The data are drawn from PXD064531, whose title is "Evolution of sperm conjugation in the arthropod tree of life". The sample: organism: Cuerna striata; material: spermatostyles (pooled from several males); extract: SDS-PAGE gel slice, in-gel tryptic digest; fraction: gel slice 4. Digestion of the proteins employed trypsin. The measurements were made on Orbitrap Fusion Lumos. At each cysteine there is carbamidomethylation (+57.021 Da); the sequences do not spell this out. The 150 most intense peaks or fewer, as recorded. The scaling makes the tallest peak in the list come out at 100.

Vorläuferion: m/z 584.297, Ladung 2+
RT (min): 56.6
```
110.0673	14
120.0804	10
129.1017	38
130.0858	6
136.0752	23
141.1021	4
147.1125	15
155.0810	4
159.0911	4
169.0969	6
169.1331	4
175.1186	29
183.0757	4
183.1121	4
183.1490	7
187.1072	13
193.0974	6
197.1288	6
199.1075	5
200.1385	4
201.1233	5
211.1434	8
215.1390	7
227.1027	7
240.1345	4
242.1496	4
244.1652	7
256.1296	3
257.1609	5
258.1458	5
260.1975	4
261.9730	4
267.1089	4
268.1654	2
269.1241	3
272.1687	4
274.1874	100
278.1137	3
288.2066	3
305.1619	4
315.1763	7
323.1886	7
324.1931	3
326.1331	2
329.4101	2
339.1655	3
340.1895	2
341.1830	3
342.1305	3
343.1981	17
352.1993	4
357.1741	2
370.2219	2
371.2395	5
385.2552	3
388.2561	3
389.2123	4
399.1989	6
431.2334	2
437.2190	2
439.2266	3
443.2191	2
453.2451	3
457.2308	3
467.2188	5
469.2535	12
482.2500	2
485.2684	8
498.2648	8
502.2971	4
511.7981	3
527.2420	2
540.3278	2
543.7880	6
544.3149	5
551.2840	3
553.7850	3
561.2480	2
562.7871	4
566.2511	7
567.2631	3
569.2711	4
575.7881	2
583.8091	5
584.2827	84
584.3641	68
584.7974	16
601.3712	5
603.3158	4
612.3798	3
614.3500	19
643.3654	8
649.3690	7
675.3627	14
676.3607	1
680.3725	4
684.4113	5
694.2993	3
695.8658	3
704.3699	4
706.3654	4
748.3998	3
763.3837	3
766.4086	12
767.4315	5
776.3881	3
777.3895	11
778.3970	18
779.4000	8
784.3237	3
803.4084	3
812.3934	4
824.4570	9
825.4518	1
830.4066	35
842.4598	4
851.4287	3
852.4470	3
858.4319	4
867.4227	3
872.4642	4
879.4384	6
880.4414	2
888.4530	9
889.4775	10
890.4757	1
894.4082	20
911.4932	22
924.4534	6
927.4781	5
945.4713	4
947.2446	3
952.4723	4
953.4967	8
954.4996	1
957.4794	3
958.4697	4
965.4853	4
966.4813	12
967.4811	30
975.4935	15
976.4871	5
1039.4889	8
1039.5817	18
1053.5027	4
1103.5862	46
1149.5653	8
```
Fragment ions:
  175.1186 y1
  274.1874 y2
  389.2123 y3
  502.2971 y4
  601.3712 y5
  748.3998 y6
  952.4723 y8
  1039.4889 y9
  894.4082 b8
  257.1609 y2-NH3
  485.2684 y4-NH3
  975.4935 y9-CH4SO
  199.1075 b2-NH3
  256.1296 b3-NH3
  830.4066 b8-CH4SO
  575.7881 precursor-NH3^2
Sequences that fit:
* KSGM(+15.99)M(+15.99)VIDVR - 0.99
Cleavages seen: 8 of 9; Order not fixed by the main ion series: G3-M4